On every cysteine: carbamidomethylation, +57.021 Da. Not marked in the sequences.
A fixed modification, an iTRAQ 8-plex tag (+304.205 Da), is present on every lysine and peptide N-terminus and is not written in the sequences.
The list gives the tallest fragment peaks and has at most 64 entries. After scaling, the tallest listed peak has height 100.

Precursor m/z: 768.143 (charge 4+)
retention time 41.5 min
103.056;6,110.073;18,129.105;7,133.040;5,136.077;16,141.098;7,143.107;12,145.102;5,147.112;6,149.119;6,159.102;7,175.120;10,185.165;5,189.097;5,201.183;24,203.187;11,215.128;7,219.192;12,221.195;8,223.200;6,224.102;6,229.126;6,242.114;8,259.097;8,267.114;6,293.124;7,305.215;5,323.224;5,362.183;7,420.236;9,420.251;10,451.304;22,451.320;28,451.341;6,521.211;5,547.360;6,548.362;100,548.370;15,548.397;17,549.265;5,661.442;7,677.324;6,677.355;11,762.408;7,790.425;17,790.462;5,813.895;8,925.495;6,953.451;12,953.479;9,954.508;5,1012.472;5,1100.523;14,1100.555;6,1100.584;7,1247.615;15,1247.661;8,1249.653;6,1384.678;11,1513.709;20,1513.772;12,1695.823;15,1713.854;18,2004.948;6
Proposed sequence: DQELYFFHELSPGSCFFLPK - high
Theoretical neutral mass: 3068.5567 Da; Bonds covered: 13 of 19; From protein: threonine--tRNA ligase (TARS1, A0ABI7Z6J8); Location: 329-348; Organism: Felis catus
Identified fragments:
451.320 y1
548.370 y2
661.442 y3
420.236 b1
677.324 b3
790.425 b4
953.479 b5
1100.555 b6
1247.615 b7
1384.678 b8
1513.709 b9
813.895 b10 2+
1713.854 b11
1695.823 b11-H2O
224.102 int(SPG-H2O)
242.114 int(SPG)
110.073 imm(H)
136.077 imm(Y)

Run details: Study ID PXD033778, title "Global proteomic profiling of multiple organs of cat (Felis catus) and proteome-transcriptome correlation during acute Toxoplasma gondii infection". The sample analysed here came from Felis catus. Conditions of this sample: time: 7 days post-infection. Digestion enzyme: trypsin. MS/MS acquired on TripleTOF 5600.